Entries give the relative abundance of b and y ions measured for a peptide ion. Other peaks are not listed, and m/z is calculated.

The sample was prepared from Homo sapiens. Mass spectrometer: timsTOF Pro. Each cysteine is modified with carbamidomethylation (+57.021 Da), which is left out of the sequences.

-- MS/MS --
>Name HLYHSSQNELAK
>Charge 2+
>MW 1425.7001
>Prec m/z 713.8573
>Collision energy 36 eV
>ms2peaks
1096.481 = 100 [b_9]
1280.602 = 79 [b_11]
414.214 = 49 [b_3]
460.277 = 42 [y_4]
789.410 = 37 [y_7]
876.442 = 34 [y_8]
1013.501 = 33 [y_9]
853.395 = 31 [b_7]
251.150 = 29 [b_2]
702.378 = 26 [y_6]
574.320 = 24 [y_5]
551.273 = 21 [b_4]
1209.565 = 20 [b_10]
725.337 = 11 [b_6]
638.305 = 9 [b_5]
1176.564 = 9 [y_10]
1289.648 = 9 [y_11]

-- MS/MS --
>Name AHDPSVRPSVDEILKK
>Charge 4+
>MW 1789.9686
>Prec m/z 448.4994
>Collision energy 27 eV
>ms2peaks
382.196 = 100 [b_7 2+]
642.388 = 75 [y_11 2+]
275.208 = 68 [y_2]
474.238 = 64 [b_9 2+]
388.292 = 56 [y_3]
745.445 = 53 [y_6]
685.904 = 49 [y_12 2+]
501.376 = 48 [y_4]
324.130 = 47 [b_3]
508.215 = 44 [b_5]
523.773 = 42 [b_10 2+]
209.103 = 40 [b_2]
514.803 = 38 [y_9 2+]
581.286 = 34 [b_11 2+]
844.514 = 22 [y_7]
607.283 = 21 [b_6]
645.807 = 20 [b_12 2+]
702.349 = 10 [b_13 2+]
630.419 = 9 [y_5]

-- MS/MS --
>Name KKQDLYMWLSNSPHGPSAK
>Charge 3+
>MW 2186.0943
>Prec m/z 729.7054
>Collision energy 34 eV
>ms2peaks
981.475 = 100 [y_10]
693.368 = 95 [y_7]
640.823 = 93 [y_12 2+]
491.241 = 86 [y_10 2+]
218.150 = 77 [y_2]
547.783 = 77 [y_11 2+]
613.367 = 73 [b_5]
894.443 = 73 [y_9]
547.279 = 70 [b_8 2+]
603.821 = 70 [b_9 2+]
1021.002 = 64 [b_18 2+]
864.930 = 59 [b_14 2+]
459.256 = 56 [y_5]
1093.550 = 53 [b_8]
647.337 = 51 [b_10 2+]
347.188 = 49 [y_7 2+]
454.239 = 44 [b_7 2+]
706.343 = 44 [y_13 2+]
596.315 = 37 [y_6]
385.256 = 36 [b_3]
985.483 = 35 [b_17 2+]
747.874 = 35 [b_12 2+]
257.197 = 34 [b_2]
390.704 = 34 [y_8 2+]
776.430 = 31 [b_6]
402.235 = 31 [y_4]
1206.634 = 31 [b_9]
907.471 = 28 [b_7]
447.725 = 24 [y_9 2+]
780.400 = 23 [y_8]
1411.679 = 23 [y_13]
704.358 = 20 [b_11 2+]
1280.638 = 20 [y_12]
1094.559 = 19 [y_11]
901.930 = 19 [y_16 2+]
965.959 = 19 [y_17 2+]
1030.007 = 16 [y_18 2+]
1407.709 = 11 [b_11]
500.283 = 10 [b_4]

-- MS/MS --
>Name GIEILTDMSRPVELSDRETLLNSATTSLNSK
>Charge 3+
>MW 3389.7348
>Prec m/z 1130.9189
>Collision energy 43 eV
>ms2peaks
1465.742 = 100 [b_27 2+]
817.939 = 95 [y_15 2+]
742.398 = 39 [b_7]
234.145 = 34 [y_2]
1185.123 = 30 [b_21 2+]
1022.511 = 28 [y_10]
348.188 = 27 [y_3]

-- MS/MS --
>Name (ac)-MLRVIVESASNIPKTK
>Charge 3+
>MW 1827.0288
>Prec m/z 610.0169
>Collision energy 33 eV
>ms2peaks
473.308 = 100 [y_4]
655.396 = 65 [b_5]
542.312 = 45 [b_4]
858.504 = 44 [y_8]
443.243 = 42 [b_3]
586.392 = 36 [y_5]
1242.651 = 32 [b_11]
883.507 = 29 [b_7]
394.237 = 22 [y_7 2+]
754.464 = 22 [b_6]
787.467 = 19 [y_7]
945.536 = 19 [y_9]
222.125 = 18 [b_3 2+]
970.539 = 18 [b_8]
700.435 = 11 [y_6]
1074.579 = 10 [y_10]
1173.647 = 9 [y_11]
328.202 = 8 [b_5 2+]

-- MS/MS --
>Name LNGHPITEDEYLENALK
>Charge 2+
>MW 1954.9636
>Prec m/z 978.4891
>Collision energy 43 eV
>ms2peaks
422.215 = 100 [b_4]
260.197 = 98 [y_2]
1534.764 = 80 [y_13]
977.469 = 75 [b_9]
979.509 = 75 [y_8]
574.320 = 44 [y_5]
850.467 = 42 [y_7]
862.442 = 42 [b_8]
1106.511 = 36 [b_10]
733.399 = 22 [b_7]
632.352 = 16 [b_6]

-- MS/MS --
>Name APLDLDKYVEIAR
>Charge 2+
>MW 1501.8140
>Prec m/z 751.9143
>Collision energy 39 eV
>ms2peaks
397.208 = 100 [b_4]
750.414 = 100 [y_6]
488.283 = 90 [y_4]
587.351 = 77 [y_5]
993.536 = 76 [y_8]
625.319 = 73 [b_6]
878.509 = 47 [y_7]
1221.647 = 47 [y_10]
246.156 = 43 [y_2]
510.292 = 40 [b_5]
359.240 = 37 [y_3]
753.414 = 33 [b_7]
282.181 = 23 [b_3]
1144.589 = 19 [b_10]
1106.620 = 17 [y_9]
1334.731 = 10 [y_11]
916.477 = 9 [b_8]

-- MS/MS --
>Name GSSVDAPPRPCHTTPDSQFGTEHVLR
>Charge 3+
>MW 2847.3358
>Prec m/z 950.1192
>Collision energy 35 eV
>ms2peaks
881.894 = 100 [b_17 2+]
614.278 = 98 [b_7]
1202.085 = 84 [y_21 2+]
732.338 = 76 [b_14 2+]
1259.598 = 76 [y_22 2+]
754.421 = 74 [y_6]
693.344 = 67 [y_12 2+]
1166.566 = 62 [y_20 2+]
446.188 = 55 [b_5]
1385.681 = 52 [y_12]
958.510 = 43 [y_8]
1173.601 = 43 [y_10]
867.432 = 38 [b_9]
524.330 = 22 [y_4]
945.924 = 21 [b_18 2+]

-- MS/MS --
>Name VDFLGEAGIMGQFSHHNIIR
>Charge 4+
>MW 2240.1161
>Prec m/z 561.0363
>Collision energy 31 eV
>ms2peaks
652.389 = 100 [y_5]
755.391 = 95 [y_13 2+]
512.278 = 92 [y_8 2+]
326.698 = 88 [y_5 2+]
438.744 = 85 [y_7 2+]
288.203 = 75 [y_2]
883.941 = 69 [y_16 2+]
940.483 = 69 [y_17 2+]
726.880 = 62 [y_12 2+]
515.330 = 61 [y_4]
604.818 = 60 [y_10 2+]
401.287 = 58 [y_3]
670.338 = 52 [y_11 2+]
789.448 = 51 [y_6]
902.462 = 49 [b_9]
795.375 = 42 [b_15 2+]
661.319 = 41 [b_6]
876.480 = 34 [y_7]
576.307 = 29 [y_9 2+]
790.909 = 29 [y_14 2+]
789.378 = 27 [b_8]
1023.548 = 27 [y_8]
395.228 = 25 [y_6 2+]
1151.607 = 25 [y_9]
362.171 = 24 [b_3]
732.356 = 24 [b_7]
532.277 = 23 [b_5]

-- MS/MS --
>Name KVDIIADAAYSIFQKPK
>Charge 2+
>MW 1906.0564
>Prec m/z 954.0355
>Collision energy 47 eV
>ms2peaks
244.166 = 100 [y_2]
640.403 = 92 [b_6]
1260.683 = 76 [b_12]
456.282 = 69 [b_4]
1267.668 = 68 [y_11]
569.366 = 67 [b_5]
1338.705 = 62 [y_12]
500.319 = 59 [y_4]
755.430 = 59 [b_7]
372.261 = 47 [y_3]
847.504 = 46 [y_7]
1010.567 = 44 [y_8]
826.467 = 38 [b_8]
343.198 = 33 [b_3]
1060.567 = 31 [b_10]
647.388 = 30 [y_5]
1152.641 = 29 [y_10]
1147.599 = 27 [b_11]
1451.789 = 27 [y_13]
760.472 = 22 [y_6]
897.504 = 22 [b_9]
1081.604 = 12 [y_9]
1407.752 = 12 [b_13]

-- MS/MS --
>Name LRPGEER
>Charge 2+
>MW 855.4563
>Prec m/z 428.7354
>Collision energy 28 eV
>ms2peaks
587.278 = 100 [y_5]
270.192 = 68 [b_2]
490.226 = 31 [y_4]
553.309 = 28 [b_5]
424.267 = 25 [b_4]
304.162 = 12 [y_2]
743.379 = 10 [y_6]
433.204 = 7 [y_3]
682.352 = 5 [b_6]

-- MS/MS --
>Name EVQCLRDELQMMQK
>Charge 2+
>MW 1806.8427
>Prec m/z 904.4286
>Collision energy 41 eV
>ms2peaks
406.212 = 100 [y_3]
275.171 = 54 [y_2]
665.311 = 54 [y_5]
537.252 = 51 [y_4]
907.438 = 50 [y_7]
1271.605 = 40 [b_10]
901.420 = 38 [b_7]
778.395 = 36 [y_6]
1030.462 = 27 [b_8]
1143.546 = 24 [b_9]
1533.686 = 24 [b_12]
630.292 = 23 [b_5]
786.393 = 11 [b_6]
1022.465 = 10 [y_8]

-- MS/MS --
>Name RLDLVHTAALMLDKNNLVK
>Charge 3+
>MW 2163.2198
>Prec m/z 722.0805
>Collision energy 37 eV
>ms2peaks
489.280 = 100 [b_9 2+]
453.761 = 82 [b_8 2+]
597.372 = 76 [b_5]
418.243 = 63 [b_7 2+]
367.719 = 40 [b_6 2+]
890.511 = 38 [y_16 2+]
725.398 = 37 [b_13 2+]
715.905 = 33 [y_13 2+]
415.740 = 31 [y_7 2+]
498.303 = 29 [b_4]
294.179 = 29 [y_5 2+]
246.181 = 29 [y_2]
903.488 = 28 [b_16 2+]
943.557 = 26 [y_8]
537.802 = 22 [y_9 2+]
629.863 = 21 [y_11 2+]
385.219 = 21 [b_3]
960.030 = 21 [b_17 2+]
830.473 = 20 [y_7]
545.822 = 20 [b_10 2+]
734.431 = 18 [b_6]
587.351 = 18 [y_5]
473.308 = 17 [y_4]
948.025 = 17 [y_17 2+]
789.445 = 17 [b_14 2+]
299.190 = 17 [b_5 2+]
611.342 = 16 [b_11 2+]
784.435 = 16 [y_14 2+]
715.446 = 15 [y_6]
594.344 = 14 [y_10 2+]
1009.564 = 14 [b_18 2+]
977.553 = 13 [b_9]
1090.637 = 13 [b_10]
472.282 = 12 [y_8 2+]
270.192 = 9 [b_2]
665.382 = 9 [y_12 2+]
906.516 = 9 [b_8]
846.467 = 8 [b_15 2+]
667.884 = 8 [b_12 2+]
1004.567 = 8 [y_18 2+]
1074.598 = 7 [y_9]
359.265 = 7 [y_3]
1221.677 = 6 [b_11]
1187.682 = 4 [y_10]
1258.719 = 3 [y_11]
1329.756 = 3 [y_12]
835.478 = 3 [b_7]